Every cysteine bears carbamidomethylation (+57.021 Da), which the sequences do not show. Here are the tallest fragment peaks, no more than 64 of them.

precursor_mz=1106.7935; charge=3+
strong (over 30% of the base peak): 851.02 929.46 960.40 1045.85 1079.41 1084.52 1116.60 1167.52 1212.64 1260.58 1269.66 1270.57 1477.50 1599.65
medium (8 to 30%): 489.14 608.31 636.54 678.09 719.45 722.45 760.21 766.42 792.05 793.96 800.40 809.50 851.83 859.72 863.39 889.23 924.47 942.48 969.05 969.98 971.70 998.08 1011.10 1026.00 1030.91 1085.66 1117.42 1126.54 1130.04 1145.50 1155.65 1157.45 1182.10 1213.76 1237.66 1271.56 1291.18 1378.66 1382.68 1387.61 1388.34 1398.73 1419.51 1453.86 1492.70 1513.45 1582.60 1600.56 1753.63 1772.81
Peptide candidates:
1. SHWGTFQNSVDQCATGCLGGADCSSSCIQK: very strong, 99%
PTMs: only the fixed ones | Molecular formula: C133H204N42O50S4 | Monoisotopic mass: 3317.3594 Da | Mass error: -0.2 ppm | Backbone bonds with an ion: 12 of 29 | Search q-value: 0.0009 | Taxon: Acanthamoeba castellanii | Order not shown by the fragments: S1-D11, C13-A14, D22-C23, S25-K30
Fragment assignments:
- y6, 722.45
- y15++, 800.40
- y7, 809.50
- y16++, 851.02
- b16++, 889.23
- b17++, 969.05
- y19++, 1030.91
- y9, 1084.52
- y9 M+1, 1085.66
- b10-H2O, 1126.54
- y10, 1155.65
- y11, 1212.64
- y11 M+1, 1213.76
- y12, 1269.66
- y12 M+1, 1270.57
- y13, 1382.68
- b12, 1387.61
- y15, 1599.65
- y15 M+1, 1600.56

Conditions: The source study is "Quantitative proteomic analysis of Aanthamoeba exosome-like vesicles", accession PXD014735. Biological source: Acanthamoeba castellanii. The proteins had been digested by trypsin. These are CID spectra acquired on LTQ Orbitrap. The fragment scans are low resolution (about ±0.5 m/z).